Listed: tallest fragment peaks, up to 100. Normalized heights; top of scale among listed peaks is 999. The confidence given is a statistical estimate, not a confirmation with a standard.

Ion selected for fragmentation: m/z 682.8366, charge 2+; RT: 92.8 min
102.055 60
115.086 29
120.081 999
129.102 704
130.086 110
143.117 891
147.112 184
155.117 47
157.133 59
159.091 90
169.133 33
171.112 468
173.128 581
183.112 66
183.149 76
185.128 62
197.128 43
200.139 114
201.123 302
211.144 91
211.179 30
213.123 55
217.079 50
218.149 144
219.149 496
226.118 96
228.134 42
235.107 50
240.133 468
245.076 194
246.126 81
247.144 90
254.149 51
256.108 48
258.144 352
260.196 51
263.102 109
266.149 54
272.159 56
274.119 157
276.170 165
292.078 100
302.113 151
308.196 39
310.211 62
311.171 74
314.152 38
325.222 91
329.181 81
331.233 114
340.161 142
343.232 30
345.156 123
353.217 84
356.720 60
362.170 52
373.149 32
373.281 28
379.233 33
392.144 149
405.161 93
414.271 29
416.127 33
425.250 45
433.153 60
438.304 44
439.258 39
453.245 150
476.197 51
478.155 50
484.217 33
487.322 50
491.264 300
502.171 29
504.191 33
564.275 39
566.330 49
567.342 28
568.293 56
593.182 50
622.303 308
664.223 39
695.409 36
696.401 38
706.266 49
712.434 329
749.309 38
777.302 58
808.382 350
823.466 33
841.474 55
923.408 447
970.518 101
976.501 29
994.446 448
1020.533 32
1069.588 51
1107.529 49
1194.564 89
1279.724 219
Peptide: GISLAN[Deamidated]WMC[Carbamidomethyl]LAK
How sure: 0.99
Mods: deamidation on N6 and carbamidomethylation on C9
Molecular formula: C60H97N15O17S2
Matched intensity: 49%
Bond coverage: 10 of 11
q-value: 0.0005
From protein: Lysozyme C (LYZ, P61626)
Precursor neutral mass: 1363.659 Da
Order not shown by the fragments: G1-I2
Assigned peaks:
129.102  y1-18
130.086  y1-17
143.117  a2
147.112  y1
159.091  imm W
171.112  b2
200.139  y2-18
201.123  y2-17
218.149  y2
240.133  b3-18
254.149  int. SLA-18
258.144  b3
272.159  int. SLA
331.233  y3
345.156  int. C[Carbamidomethyl]LA
353.217  b4-18
373.149  int. AN[Deamidated]W
405.161  int. MC[Carbamidomethyl]L
433.153  int. N[Deamidated]WM
476.197  int. MC[Carbamidomethyl]LA
478.155  int. WMC[Carbamidomethyl]
491.264  y4
504.191  int. AN[Deamidated]WM
593.182  int. N[Deamidated]WMC[Carbamidomethyl]
622.303  y5
808.382  y6
923.408  y7
994.446  y8
1107.529  y9
1194.564  y10

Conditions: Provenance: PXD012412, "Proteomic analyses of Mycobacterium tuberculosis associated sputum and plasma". The study covers Mycobacterium tuberculosis and Homo sapiens. Experimental condition: extract: FASP tryptic digest. Digestion enzyme: trypsin. Instrument used: Q Exactive. Fragmentation used: HCD.